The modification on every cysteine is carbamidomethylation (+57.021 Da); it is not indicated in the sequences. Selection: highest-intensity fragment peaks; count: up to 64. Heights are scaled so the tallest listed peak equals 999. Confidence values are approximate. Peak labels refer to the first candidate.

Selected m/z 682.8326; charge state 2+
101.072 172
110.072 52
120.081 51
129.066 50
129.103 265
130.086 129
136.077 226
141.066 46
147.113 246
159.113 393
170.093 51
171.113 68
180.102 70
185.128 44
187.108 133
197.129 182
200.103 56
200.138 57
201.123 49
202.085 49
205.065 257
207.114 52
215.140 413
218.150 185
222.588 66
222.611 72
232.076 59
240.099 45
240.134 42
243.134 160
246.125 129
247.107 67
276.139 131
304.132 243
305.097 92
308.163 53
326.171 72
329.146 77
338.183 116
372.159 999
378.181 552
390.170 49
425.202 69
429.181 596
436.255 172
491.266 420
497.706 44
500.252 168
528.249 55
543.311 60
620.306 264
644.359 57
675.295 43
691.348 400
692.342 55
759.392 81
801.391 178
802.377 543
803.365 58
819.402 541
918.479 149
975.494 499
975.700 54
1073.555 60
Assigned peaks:
y1 +K	147.113
y2 +A	218.150
y3 +C	378.181
y4 +L	491.266
y5 +E	620.306
y6 +A	691.348
y7 +Q	819.402
y8 +V	918.479
y9 +G	975.494
b2 +EL	243.134
b3 +M[Oxidation]	390.170
y1-H2O	129.103
y1-NH3	130.086
y2-H2O	200.138
y2-NH3	201.123
y7-H2O	801.391
y7-NH3	802.377
b3-CH4SO	326.171
b3-H2O	372.159
b4-H2O	429.181
b5-H2O	528.249
a2	215.140
internal-QA	200.103
internal-M[Oxidation]G	205.065
internal-CA	232.076
internal-M[Oxidation]GV	304.132
internal-QAE	329.146
immonium Q	101.072
Interpretation: ELM[Oxidation]GVQAELCAK, probability 0.99
Modified residues: oxidation on M3 | Formula: C56H97N15O20S2 | Intensity explained: 71% | Backbone bonds with an ion: 10 of 11 | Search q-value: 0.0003 | From protein: acetyl-CoA C-acetyltransferase (SMACR_05789, A0A8S8ZIR3) | Protein positions: 160-171 | Taxon: Sordaria macrospora | Precursor neutral mass: 1363.651 Da

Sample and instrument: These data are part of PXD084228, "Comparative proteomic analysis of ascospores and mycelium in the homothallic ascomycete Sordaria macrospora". Derived from Sordaria macrospora. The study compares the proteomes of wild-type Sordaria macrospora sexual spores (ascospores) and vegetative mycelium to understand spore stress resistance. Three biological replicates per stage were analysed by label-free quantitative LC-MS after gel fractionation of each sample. The peptides result from digestion with trypsin. Peptides were fragmented with HCD and the spectra were recorded on Q Exactive HF.